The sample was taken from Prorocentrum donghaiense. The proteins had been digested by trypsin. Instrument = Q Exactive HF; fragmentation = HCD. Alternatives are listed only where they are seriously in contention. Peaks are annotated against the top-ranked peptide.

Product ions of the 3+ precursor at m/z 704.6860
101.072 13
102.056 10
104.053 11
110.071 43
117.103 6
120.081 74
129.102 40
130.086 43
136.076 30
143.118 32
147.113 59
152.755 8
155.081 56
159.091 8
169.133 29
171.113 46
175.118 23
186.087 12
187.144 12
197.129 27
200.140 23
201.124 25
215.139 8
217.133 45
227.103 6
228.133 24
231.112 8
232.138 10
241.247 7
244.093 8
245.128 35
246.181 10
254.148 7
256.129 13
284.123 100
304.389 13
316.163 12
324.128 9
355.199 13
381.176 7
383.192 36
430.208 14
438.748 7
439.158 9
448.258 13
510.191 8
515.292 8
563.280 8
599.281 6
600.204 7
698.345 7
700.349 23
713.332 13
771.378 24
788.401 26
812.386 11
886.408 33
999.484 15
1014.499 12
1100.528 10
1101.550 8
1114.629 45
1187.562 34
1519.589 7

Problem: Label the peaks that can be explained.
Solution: y1 +K 147.11 | y2 +V 246.18 | y4 +AM 448.26 | y5 +D 563.28 | y6 +H 700.35 | y7 +A 771.38 | y8 +D 886.41 | y9 +L 999.48 | y10 +T 1100.53 | y11 +S 1187.56 | b2 +VP 197.13 | b3 +G 254.15 | b4 +E 383.19 | b7 +PFA 698.35 | b8 +N 812.39 | y1-H2O 129.10 | y1-NH3 130.09 | a2 169.13 | int. PGE 284.12 | int. PFA 316.16 | int. DAH 324.13 | int. PGEP 381.18 | int. PFAN 430.21 | int. DAHD 439.16 | int. PGEPFA 599.28 | imm E 102.06 | imm M 104.05 | imm H 110.07 | imm F 120.08

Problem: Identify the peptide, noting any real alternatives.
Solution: VPGEPFANLSTLDAHDAMVK
Match confidence: high, 99%

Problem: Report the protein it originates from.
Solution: Uncharacterized protein (PCOR1329_LOCUS16740, A0ABN9R2H8, Prorocentrum cordatum), residues 1721 to 1740; it is shared, with other genes numbering 2.

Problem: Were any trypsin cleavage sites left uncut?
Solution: There are none.

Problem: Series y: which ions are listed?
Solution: y1, y2, y4, y5, y6, y7, y8, y9, y10 and y11.